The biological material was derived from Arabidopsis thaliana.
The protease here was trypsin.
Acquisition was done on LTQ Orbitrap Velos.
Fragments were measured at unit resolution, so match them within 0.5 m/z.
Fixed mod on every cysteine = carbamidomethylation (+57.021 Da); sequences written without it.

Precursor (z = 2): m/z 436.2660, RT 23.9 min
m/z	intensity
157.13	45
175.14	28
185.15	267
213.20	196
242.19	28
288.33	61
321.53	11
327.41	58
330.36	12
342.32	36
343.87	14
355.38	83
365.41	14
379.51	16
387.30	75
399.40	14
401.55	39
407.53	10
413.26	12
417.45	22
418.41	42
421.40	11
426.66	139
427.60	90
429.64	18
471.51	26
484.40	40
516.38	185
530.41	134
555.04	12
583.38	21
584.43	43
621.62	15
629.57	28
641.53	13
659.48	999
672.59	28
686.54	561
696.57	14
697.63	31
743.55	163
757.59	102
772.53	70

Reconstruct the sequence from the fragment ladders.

Precursor at m/z 436.2660 and 2+, hence neutral mass 870.517 Da.

Reading from the C-terminal end, the y series starts at water plus a proton (19.018):
y1 175.14: +156.12 = R
y2 288.33: +113.19 = L/I
y3 401.55: +113.22 = L/I
y4 530.41: +128.86 = E
y5 659.48: +129.07 = E
y6 772.53: +113.05 = L/I
Mass difference, last y ion to MH+: 98.99 = V

Reading from the N-terminal end, the b series starts at a proton (1.007):
b2 213.20: +212.19 = perhaps D + P, or L/I + V (order unknown)
b3 342.32: +129.12 = E
b5 584.43: +242.11 = perhaps E + L/I, or K/Q + N (order unknown)
b6 697.63: +113.20 = L/I
Remainder from the last b ion to MH+ minus water: 155.88 = R

The sequence assigned to this spectrum is VLEELLR, and its computed mass is 870.517 Da. The mass differences alone cannot distinguish L from I.

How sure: firm, 98%
Annotated peaks: {"y1": 175.14, "y2": 288.33, "y3": 401.55, "y4": 530.41, "y5": 659.48, "y6": 772.53, "b2": 213.20, "b3": 342.32, "b5": 584.43, "b6": 697.63, "y1-H2O": 157.13, "a2": 185.15}